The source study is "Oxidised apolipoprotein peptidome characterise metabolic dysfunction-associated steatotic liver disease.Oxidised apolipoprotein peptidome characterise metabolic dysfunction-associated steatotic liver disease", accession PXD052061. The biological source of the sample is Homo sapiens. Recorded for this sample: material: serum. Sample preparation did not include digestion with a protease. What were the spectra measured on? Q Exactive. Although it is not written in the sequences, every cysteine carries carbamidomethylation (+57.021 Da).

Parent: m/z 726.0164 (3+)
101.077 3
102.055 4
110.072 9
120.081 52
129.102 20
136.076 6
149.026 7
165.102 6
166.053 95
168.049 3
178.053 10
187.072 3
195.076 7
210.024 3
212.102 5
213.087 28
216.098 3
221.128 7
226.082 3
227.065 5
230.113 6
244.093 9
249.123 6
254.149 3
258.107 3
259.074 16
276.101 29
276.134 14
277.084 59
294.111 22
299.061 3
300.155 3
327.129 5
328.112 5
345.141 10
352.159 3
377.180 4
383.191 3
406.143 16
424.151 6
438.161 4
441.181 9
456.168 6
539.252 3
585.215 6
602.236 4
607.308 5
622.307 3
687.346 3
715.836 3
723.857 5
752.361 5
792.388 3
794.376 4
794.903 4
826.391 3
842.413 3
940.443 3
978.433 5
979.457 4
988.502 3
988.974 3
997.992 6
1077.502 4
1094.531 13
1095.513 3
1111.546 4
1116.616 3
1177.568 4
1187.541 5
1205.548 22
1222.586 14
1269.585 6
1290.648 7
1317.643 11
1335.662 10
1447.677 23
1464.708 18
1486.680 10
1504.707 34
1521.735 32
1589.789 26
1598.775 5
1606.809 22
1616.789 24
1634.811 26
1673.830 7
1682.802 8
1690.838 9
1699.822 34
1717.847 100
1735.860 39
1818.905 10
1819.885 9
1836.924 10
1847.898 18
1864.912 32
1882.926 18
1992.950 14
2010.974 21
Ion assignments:
166.053 y1
294.111 y2
441.181 y3
723.857 y12++
244.093 b2
345.141 b3
602.236 b5
1094.531 b9
1222.586 b10
1335.662 b11
1464.708 b12
1521.735 b13
1634.811 b14
1735.860 b15
1882.926 b16
2010.974 b17
230.113 y2-CH4SO
276.101 y2-H2O
277.084 y2-NH3
377.180 y3-CH4SO
424.151 y3-NH3
226.082 b2-H2O
227.065 b2-NH3
327.129 b3-H2O
328.112 b3-NH3
456.168 b4-NH3
585.215 b5-NH3
826.391 b7-NH3
940.443 b8-NH3
1077.502 b9-NH3
539.252 b9-NH3++
1205.548 b10-NH3
1317.643 b11-H2O
1447.677 b12-NH3
1504.707 b13-NH3
752.361 b13-H2O++
1616.789 b14-H2O
1717.847 b15-H2O
1864.912 b16-H2O
216.098 a2
1606.809 a14
187.072 int EG
221.128 int TF-CO
249.123 int TF
258.107 int QE
276.134 int FQ
300.155 int LEG
102.055 imm. E
110.072 imm. H
120.081 imm. F
Peptide: QDTQEKLNHQLEGLTFQM(+15.99), probability 99%
PTMs: oxidation on M18
Theoretical neutral mass: 2175.0266 Da
Error: +0.3 ppm
Intensity explained: 69%
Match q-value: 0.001
Protein's organism: Homo sapiens
Residues the ladder does not order: Q1-D2, Q4-E5, L7-H9